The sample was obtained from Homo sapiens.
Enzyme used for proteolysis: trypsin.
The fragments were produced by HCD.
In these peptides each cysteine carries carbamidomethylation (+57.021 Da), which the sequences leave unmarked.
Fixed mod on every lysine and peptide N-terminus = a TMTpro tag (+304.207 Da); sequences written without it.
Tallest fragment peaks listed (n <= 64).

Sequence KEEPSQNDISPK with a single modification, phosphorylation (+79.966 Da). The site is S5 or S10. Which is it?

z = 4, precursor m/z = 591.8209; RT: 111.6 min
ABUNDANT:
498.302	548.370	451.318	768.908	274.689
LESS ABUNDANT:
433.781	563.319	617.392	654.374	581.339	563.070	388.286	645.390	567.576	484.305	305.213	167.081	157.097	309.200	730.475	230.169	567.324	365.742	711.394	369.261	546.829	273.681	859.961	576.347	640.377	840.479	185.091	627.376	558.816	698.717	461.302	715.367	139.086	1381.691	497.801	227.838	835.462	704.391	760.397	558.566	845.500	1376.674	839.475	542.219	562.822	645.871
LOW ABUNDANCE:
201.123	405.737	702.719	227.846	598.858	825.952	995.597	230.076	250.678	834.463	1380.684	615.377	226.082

The site is S10: KEEPSQNDIS[+79.9663]PK. For b6(2+) at 654.374, b7(2+) at 711.394 and b8(2+) at 768.908, S10 gives a match and placement on S5 gives none.

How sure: high
Assigned peaks: y1 451.32 | y2 548.37 | y2(2+) 274.69 | y3 715.37 | b1(2+) 369.26 | b2(2+) 433.78 | b3 995.60 | b3(2+) 498.30 | b4(2+) 546.83 | b6(2+) 654.37 | b7(2+) 711.39 | b8(2+) 768.91 | y3-H3PO4 617.39 | y3-H3PO4(2+) 309.20 | y4-H3PO4 730.48 | y4-H3PO4(2+) 365.74 | y5-H3PO4 845.50 | b5-H2O(2+) 581.34 | b8-NH3(2+) 760.40 | b10-H3PO4(2+) 859.96 | precursor-H3PO4(4+) 567.32 | PS-CO internal 157.10 | PS-H2O internal 167.08 | PS internal 185.09 | ND internal 230.08 | PSQND internal 542.22 | whole tag 305.21 | precursor-H3PO4(4+) isotope 567.58